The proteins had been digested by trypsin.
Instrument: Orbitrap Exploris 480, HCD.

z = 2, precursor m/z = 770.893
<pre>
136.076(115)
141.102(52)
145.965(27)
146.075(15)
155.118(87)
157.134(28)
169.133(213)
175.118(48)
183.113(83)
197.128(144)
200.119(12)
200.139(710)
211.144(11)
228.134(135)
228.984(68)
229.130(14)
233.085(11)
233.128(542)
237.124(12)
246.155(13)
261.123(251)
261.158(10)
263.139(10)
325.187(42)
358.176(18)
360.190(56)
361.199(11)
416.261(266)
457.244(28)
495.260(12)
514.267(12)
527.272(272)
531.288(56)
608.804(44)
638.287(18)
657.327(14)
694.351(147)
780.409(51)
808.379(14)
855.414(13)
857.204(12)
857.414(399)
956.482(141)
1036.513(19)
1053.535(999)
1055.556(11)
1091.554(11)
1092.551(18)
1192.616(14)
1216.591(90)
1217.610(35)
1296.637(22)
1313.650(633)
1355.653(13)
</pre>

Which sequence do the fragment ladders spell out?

With m/z 770.893 and charge 2+, the precursor has a neutral mass of 1539.771 Da.

The y ladder begins at 19.018 (water plus a proton) and is read from the C-terminus:
y1 175.118: +156.100 = R
y2 246.155: +71.037 = A
y4 416.261: +170.106 = tentatively A + V, or G + L/I, order unknown
y5 531.288: +115.027 = D
y6 694.351: +163.063 = Y
y7 857.414: +163.063 = Y
y8 956.482: +99.068 = V
y9 1053.535: +97.053 = P
y10 1216.591: +163.056 = Y
y11 1313.650: +97.059 = P
Between the last y ion and the whole peptide (MH+): 227.13 = tentatively A + R, or L/I + N, or Q + V, order unknown

b fragments, read from the N-terminus, starting with one proton (1.007):
b2 228.134: +227.127 = tentatively A + R, or L/I + N, or Q + V, order unknown
b3 325.187: +97.053 = P

Result: <227.127>PYPVYYD<170.106>AR, incomplete where a mass is shown.

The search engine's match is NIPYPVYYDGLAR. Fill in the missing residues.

The gap of 227.127 is NI, calculated 227.127.
The gap of 170.106 is GL, calculated 170.106.
Whole peptide: calculated 1539.772 Da, measured 1539.771.

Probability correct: 99%
Assigned peaks: y9 (1053.535); a2 (200.139); y11 (1313.650); int. PY-CO (233.128); y7 (857.414); y9++ (527.272); y4 (416.261); int. PY (261.123); int. PV-CO (169.133); y6 (694.351); int. PV (197.128); y8 (956.482); b2 (228.134); immonium Y (136.076); y10 (1216.591); y5 (531.288); int. YPV (360.190); y1 (175.118); y10++ (608.804); b3 (325.187); int. PYPV (457.244); y9-NH3 (1036.513); int. PYP (358.176); y2-NH3 (229.130); y11++ (657.327); y2 (246.155); int. IP (211.144); int. VY (263.139)